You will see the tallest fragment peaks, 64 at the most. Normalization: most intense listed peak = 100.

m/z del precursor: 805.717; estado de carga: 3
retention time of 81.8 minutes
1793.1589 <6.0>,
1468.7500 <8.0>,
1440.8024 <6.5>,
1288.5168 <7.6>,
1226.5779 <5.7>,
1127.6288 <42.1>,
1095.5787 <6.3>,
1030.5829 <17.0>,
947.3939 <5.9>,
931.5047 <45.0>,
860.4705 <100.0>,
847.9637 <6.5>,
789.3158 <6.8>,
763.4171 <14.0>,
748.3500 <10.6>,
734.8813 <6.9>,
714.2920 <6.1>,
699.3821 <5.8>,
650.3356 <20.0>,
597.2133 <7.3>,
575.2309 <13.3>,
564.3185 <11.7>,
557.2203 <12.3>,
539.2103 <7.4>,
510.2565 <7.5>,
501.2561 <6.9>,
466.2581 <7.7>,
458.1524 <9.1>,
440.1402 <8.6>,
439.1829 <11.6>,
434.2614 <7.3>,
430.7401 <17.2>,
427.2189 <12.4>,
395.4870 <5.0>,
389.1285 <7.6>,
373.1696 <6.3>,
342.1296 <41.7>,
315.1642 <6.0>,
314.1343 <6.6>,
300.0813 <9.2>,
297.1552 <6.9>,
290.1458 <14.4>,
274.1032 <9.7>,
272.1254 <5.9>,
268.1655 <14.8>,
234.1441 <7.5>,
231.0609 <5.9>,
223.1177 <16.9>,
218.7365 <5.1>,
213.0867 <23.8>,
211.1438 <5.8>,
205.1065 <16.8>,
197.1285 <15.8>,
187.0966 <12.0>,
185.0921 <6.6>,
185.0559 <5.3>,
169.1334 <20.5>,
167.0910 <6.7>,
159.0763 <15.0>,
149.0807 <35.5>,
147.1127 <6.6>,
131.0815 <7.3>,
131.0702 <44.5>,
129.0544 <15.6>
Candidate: SADDSVVDGTPDEPVAPLSETVSK - 99%
Modifications: none; Molecular formula: C101H163N25O43; Calculated monoisotopic mass: 2414.1337 Da; Cleavages seen: 14 of 23; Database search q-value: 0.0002; Neutral mass: 2414.129 Da; Specificity: one end was not made by the enzyme; Residues whose order the peaks leave open: S1-A2, S5-V6, V7-T10, P11-E13, S19-E20, T21-V22
Assigned peaks: 860.4705 y8; 931.5047 y9; 1127.6288 y11; 342.1296 PDE internal; 213.0867 PD internal; 169.1334 PV-28 internal; 650.3356 y6; 430.7401 y8(2+); 1030.5829 y10; 197.1285 PV internal; 159.0763 b2; 268.1655 PVA internal; 763.4171 y7; 575.2309 b6; 427.2189 PLSE internal; 557.2203 b6-18; 564.3185 y11(2+); 439.1829 PDEP internal; 274.1032 b3; 458.1524 b5-18; 1468.7500 y14; 466.2581 y9(2+); 1288.5168 b13; 389.1285 b4; 234.1441 y2; 131.0815 a2; 434.2614 y4; 734.8813 y14(2+); 185.0921 PD-28 internal; 147.1127 y1; 314.1343 TPD internal; 373.1696 VDGT internal; 947.3939 b10; 231.0609 DD internal; 272.1254 VDG internal; 211.1438 PL internal

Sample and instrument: The sample analysed here came from Marchantia polymorpha. Digested with trypsin. Note that the data were acquired on Orbitrap Exploris 480 with HCD fragmentation.